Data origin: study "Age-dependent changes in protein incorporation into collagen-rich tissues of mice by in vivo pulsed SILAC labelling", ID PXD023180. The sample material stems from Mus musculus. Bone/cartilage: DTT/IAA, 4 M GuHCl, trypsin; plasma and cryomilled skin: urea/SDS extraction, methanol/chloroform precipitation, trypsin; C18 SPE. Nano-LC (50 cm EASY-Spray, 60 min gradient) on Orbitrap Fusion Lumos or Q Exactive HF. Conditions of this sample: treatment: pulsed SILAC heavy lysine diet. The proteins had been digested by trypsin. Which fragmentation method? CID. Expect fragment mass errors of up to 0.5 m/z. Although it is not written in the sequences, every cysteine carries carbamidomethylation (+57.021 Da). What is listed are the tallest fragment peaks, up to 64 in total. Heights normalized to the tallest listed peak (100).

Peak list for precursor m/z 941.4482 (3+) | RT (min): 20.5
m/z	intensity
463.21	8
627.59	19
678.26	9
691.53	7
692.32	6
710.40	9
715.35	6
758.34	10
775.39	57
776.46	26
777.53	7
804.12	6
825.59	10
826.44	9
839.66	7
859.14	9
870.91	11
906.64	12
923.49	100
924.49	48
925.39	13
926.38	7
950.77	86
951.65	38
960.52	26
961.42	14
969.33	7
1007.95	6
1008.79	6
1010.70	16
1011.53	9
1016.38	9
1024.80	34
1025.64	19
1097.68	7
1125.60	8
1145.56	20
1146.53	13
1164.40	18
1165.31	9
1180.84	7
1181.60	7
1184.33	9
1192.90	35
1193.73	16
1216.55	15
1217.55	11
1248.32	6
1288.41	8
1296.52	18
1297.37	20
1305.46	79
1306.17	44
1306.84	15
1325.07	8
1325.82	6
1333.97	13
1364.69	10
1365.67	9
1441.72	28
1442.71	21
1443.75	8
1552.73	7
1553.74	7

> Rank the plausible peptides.
GRPQGPSQDSSRQPQAGQGQPSQSGSGR
Probability: 0.99
Lower-ranked matches: none found

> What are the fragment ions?
463.21 is y5, 627.59 is b12^2+, 678.26 is y7, 691.53 is b13^2+, 758.34 is y8-NH3, 775.39 is y8, 776.46 is y8 M+1, 804.12 is b15^2+, 839.66 is b16^2+, 923.49 is b9, 924.49 is b9 M+1, 950.77 is y19^2+, 960.52 is y10, 961.42 is y10 M+1, 1007.95 is y20^2+, 1024.80 is b20^2+, 1097.68 is b11, 1145.56 is y12, 1146.53 is y12 M+1, 1164.40 is y23^2+, 1180.84 is b23^2+, 1192.90 is y24^2+, 1216.55 is y13, 1217.55 is y13 M+1, 1305.46 is y26^2+, 1364.69 is b13-NH3, 1365.67 is b13-NH3 M+1, 1441.72 is y15, 1442.71 is y15 M+1, 1552.73 is y16-NH3, 1553.74 is y16-NH3 M+1

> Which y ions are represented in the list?
y5, y7, y8, y10, y12, y13, y15, y19, y20, y23, y24 and y26.

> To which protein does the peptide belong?
Filaggrin-2 (Flg2, Q2VIS4), residues 1166 to 1193.